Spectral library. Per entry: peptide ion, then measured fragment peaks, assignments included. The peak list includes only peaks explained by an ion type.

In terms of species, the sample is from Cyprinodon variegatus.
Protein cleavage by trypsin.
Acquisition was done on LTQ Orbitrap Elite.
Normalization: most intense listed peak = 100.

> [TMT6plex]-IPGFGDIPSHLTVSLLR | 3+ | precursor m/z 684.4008
pic 110.071 intensité 57 imm H
pic 120.081 intensité 25 imm F
pic 155.082 intensité 9 int(PG)
pic 175.119 intensité 21 y1
pic 201.124 intensité 8 int(TV)
pic 223.155 intensité 11 int(HL-CO)
pic 225.098 intensité 17 int(SH)
pic 230.170 intensité 77 intact tag
pic 251.150 intensité 11 int(HL)
pic 271.177 intensité 12 y2-NH3
pic 304.141 intensité 7 int(PSH-H2O)
pic 315.260 intensité 46 a1
pic 320.125 intensité 6 int(FGD)
pic 322.151 intensité 10 int(PSH)
pic 343.255 intensité 67 b1
pic 359.172 intensité 7 int(PGFG)
pic 435.235 intensité 5 int(IPSH)
pic 474.198 intensité 50 int(PGFGD)
pic 488.319 intensité 9 y4
pic 497.328 intensité 37 b3
pic 587.389 intensité 7 y5
pic 688.435 intensité 65 y6
pic 701.420 intensité 5 b5
pic 801.521 intensité 55 y7
pic 816.446 intensité 100 b6
pic 929.530 intensité 17 b7
pic 938.574 intensité 25 y8
pic 1025.609 intensité 33 y9
pic 1105.642 intensité 5 y10-NH3
pic 1122.666 intensité 48 y10
Certainty: very strong, 99%

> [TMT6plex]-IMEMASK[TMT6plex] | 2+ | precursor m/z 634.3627
pic 230.170 intensité 100 intact tag
pic 315.259 intensité 30 a1
pic 343.254 intensité 26 b1
pic 376.276 intensité 16 y1
pic 446.301 intensité 3 a2
pic 463.308 intensité 14 y2
pic 474.295 intensité 9 b2
pic 534.344 intensité 12 y3
pic 575.340 intensité 8 a3
pic 603.337 intensité 27 b3
pic 665.383 intensité 10 y4
pic 734.378 intensité 14 b4
pic 777.416 intensité 4 a5
pic 794.427 intensité 9 y5
pic 805.411 intensité 4 b5
pic 925.467 intensité 15 y6
pic 1267.717 intensité 23 precursor
Certainty: very strong, 99%

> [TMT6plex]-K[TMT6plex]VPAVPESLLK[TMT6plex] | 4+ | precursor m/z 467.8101
pic 199.107 intensité 5 int(PE-CO)
pic 227.103 intensité 11 int(PE)
pic 230.170 intensité 11 intact tag
pic 296.123 intensité 15 int(PES-H2O)
pic 314.133 intensité 6 int(PES)
pic 343.752 intensité 8 b2²⁺
pic 376.276 intensité 28 y1
pic 392.276 intensité 5 b3²⁺
pic 489.360 intensité 38 y2
pic 587.424 intensité 8 b1
pic 826.584 intensité 37 a4
pic 854.579 intensité 82 b4
pic 925.653 intensité 47 a5
pic 953.651 intensité 100 b5
pic 1179.757 intensité 28 b7
pic 1248.764 intensité 19 b8-H2O
Certainty: very strong, 99%

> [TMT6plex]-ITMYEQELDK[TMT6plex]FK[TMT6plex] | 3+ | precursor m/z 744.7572
pic 136.076 intensité 9 imm Y
pic 230.170 intensité 100 intact tag
pic 315.259 intensité 22 a1
pic 343.254 intensité 21 b1
pic 376.276 intensité 14 y1
pic 444.302 intensité 16 b2
pic 523.344 intensité 12 y2
pic 547.347 intensité 5 a3
pic 575.342 intensité 17 b3
pic 710.412 intensité 5 a4
pic 738.404 intensité 10 b4
pic 867.448 intensité 11 b5
pic 880.602 intensité 21 y3
pic 995.509 intensité 5 b6
pic 995.627 intensité 4 y4
pic 1124.547 intensité 7 b7
pic 1352.658 intensité 7 b9
pic 1494.843 intensité 4 y8
pic 2232.257 intensité 13 precursor
Certainty: very strong, 99%

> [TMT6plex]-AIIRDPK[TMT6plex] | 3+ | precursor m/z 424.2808
pic 112.087 intensité 9 imm R-NH3
pic 230.170 intensité 55 intact tag
pic 237.168 intensité 11 y2²⁺
pic 273.212 intensité 9 a1
pic 301.208 intensité 41 b1
pic 376.276 intensité 35 y1
pic 386.297 intensité 17 a2
pic 414.291 intensité 66 b2
pic 473.328 intensité 100 y2
pic 527.376 intensité 17 b3
pic 683.475 intensité 21 b4
pic 727.429 intensité 12 y4-NH3
pic 781.475 intensité 23 b5-NH3
pic 798.500 intensité 53 b5
pic 1270.823 intensité 73 precursor
Certainty: very strong, 99%